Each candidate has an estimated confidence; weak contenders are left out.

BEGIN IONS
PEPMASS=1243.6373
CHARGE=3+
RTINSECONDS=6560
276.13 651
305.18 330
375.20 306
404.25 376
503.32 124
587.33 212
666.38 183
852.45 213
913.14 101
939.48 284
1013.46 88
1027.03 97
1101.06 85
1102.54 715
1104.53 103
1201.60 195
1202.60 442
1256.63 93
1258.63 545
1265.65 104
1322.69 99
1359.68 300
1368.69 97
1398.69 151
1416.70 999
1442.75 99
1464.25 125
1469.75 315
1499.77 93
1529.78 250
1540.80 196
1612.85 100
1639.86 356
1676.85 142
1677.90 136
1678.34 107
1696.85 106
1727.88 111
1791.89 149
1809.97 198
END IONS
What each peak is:
276.13 → b2
305.18 → y3
375.20 → b3
404.25 → y4
503.32 → y5
666.38 → y6
852.45 → y8
939.48 → y9
1027.03 → b19^2+
1102.54 → y10
1201.60 → y11
1202.60 → b10
1258.63 → y12
1359.68 → y13
1398.69 → y14-H2O
1416.70 → y14
1469.75 → b13
1529.78 → y15
1540.80 → b14
1639.86 → b15
1676.85 → y16
1791.89 → y17
1809.97 → b17
Candidate: FQVLDEAGWRPAVAVGLQDFLGTGVYSGEYVVASK
How sure: almost certain, 99%
Other possibilities: none
Modifications: none
Theoretical neutral mass: 3727.8886 Da
Precursor mass error: +0.4 ppm
Backbone bonds with an ion: 21 of 34
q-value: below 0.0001
Protein: YjbH domain-containing protein (Pden_4134, A1B9K4)
Residues: 116-150
Taxon: Paracoccus denitrificans

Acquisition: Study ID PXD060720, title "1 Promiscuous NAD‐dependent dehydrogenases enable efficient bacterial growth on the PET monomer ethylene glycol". Material from Paracoccus denitrificans SD1 was analysed. Sample conditions: material: cells. Peptides were generated by digestion with trypsin. For these measurements the instrument was Orbitrap Exploris 480 and fragmentation was done by HCD.